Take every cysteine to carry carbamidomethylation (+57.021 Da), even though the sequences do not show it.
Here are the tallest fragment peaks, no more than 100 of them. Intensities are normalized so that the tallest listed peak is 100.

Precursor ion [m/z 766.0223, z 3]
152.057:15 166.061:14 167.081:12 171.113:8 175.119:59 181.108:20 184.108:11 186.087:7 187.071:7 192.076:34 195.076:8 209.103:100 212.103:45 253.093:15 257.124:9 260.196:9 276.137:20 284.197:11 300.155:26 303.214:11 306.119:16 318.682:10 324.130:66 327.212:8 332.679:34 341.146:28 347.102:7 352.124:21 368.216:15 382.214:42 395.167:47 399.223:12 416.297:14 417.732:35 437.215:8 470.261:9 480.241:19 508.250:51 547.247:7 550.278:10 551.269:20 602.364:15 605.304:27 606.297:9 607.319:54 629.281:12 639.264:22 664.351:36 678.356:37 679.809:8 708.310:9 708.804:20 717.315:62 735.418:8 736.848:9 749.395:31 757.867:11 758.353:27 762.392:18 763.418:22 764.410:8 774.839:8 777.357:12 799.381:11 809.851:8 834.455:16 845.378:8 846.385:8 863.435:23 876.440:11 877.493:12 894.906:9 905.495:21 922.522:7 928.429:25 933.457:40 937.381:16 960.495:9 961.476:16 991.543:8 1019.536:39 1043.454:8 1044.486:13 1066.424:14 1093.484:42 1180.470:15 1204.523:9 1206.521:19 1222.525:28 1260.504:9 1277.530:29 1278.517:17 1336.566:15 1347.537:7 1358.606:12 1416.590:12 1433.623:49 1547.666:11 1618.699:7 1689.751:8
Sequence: no peptide assigned
Seems to contain ions of: LGRYDEAVGHMER, 2+, precursor 766.87. Ions: 171.113 b2, 175.119 y1, 327.212 b3, 605.304 b5, 629.281 y5, 928.429 y8, 961.476 b9, 1043.454 y9, 1206.521 y10

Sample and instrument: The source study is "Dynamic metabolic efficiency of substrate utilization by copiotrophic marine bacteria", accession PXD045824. Organisms in this study: Alteromonas macleodii and Ruegeria pomeroyi DSS-3. Recorded for this sample: strain: DSS-3; material: cells; medium: glucose + acetate. The protease here was trypsin. Data were collected on Orbitrap Fusion.